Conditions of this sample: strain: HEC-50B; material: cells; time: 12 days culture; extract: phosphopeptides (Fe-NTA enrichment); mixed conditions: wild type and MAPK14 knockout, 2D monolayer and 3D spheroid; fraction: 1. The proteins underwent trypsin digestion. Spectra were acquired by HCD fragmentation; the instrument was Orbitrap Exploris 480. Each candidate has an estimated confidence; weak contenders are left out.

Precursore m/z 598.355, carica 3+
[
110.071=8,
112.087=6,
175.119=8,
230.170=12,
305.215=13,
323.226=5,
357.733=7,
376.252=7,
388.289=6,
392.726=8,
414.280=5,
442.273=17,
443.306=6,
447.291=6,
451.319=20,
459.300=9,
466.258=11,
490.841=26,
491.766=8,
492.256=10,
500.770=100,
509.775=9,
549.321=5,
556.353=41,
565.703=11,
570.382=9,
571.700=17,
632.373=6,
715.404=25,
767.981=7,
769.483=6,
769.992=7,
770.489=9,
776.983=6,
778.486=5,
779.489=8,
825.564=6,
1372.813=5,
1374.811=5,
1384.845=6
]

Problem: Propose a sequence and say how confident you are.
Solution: (tmtpro)-AAGGAT(ph)PK(tmtpro)K(tmtpro) - high

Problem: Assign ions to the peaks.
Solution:
| m/z | ion |
|---|---|
| 490.841 | y3 2+ |
| 715.404 | b6-H3PO4 |
| 451.319 | y1 |
| 305.215 | whole tag |
| 565.703 | p-H3PO4 3+ |
| 376.252 | b1 |
| 632.373 | b5 |
| 447.291 | b2 |